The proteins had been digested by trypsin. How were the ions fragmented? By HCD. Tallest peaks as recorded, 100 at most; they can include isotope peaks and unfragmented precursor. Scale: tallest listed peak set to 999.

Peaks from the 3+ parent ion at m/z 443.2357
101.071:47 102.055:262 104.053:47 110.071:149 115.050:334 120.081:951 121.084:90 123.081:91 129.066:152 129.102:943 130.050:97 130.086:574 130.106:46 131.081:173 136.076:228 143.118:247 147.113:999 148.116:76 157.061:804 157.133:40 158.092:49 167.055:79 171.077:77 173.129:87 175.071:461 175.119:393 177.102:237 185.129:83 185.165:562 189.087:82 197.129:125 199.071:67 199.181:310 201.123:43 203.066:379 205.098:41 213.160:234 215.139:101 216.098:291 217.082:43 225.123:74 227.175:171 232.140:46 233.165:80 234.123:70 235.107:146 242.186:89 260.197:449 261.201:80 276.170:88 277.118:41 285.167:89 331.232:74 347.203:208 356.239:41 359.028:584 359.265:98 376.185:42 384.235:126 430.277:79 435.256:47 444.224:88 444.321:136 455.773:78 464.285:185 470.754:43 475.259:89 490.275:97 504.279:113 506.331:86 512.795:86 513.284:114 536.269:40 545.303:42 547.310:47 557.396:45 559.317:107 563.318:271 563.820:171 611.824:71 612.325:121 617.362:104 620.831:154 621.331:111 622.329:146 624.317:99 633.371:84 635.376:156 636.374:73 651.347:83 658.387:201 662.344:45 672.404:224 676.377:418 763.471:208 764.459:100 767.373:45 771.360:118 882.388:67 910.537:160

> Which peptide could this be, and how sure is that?
SDTNFKEFVIK
Probability correct: 99%

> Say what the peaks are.
imm(E) at 102.055, imm(F) at 120.081, imm(F) isotope at 121.084, y1-18 at 129.102, y1-17 at 130.086, y1-18 isotope at 130.106, y1 at 147.113, y1 isotope at 148.116, a2 at 175.071, b2 at 203.066, y2-18 at 242.186, y2 at 260.197, y2 isotope at 261.201, y3 at 359.265, internal EFV at 376.185, y7^2+ at 455.773, y8-17^2+ at 504.279, y4 at 506.331, y8^2+ at 512.795, y9^2+ at 563.318, y9^2+ isotope at 563.820, y10-18^2+ at 611.824, y10-17^2+ at 612.325, y5-18 at 617.362, y10^2+ at 620.831, y10^2+ isotope at 621.331, y5 at 635.376, y5 isotope at 636.374, y6 at 763.471, y7 at 910.537